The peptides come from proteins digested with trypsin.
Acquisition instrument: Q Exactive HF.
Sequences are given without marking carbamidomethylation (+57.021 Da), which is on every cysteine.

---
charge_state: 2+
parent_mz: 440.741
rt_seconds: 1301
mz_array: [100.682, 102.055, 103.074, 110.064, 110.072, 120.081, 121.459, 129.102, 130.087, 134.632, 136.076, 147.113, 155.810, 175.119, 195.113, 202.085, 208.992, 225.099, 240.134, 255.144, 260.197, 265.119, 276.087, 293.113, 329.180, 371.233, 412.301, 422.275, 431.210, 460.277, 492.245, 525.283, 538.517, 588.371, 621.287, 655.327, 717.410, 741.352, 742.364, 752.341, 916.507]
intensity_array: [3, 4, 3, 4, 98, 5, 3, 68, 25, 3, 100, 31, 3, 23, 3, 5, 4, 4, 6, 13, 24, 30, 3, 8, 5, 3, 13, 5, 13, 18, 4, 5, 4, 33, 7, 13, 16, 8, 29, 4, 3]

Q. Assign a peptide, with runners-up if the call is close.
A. YEKAEIK, high, 99%

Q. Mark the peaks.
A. {"102.06": "imm. E", "129.10": "y1-H2O", "130.09": "y1-NH3", "136.08": "imm. Y", "147.11": "y1", "260.20": "y2", "265.12": "a2", "293.11": "b2", "329.18": "int. EKA", "460.28": "y4", "492.25": "b4", "588.37": "y5", "621.29": "b5", "717.41": "y6"}

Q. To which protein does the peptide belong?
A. Epithelial cell adhesion molecule (EPCAM, P16422), residues 297 to 303.

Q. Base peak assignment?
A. m/z 136.076 represents imm. Y, namely the immonium ion of tyrosine.

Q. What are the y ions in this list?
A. y1, y2, y4, y5 and y6.

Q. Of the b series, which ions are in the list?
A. b2, b4 and b5.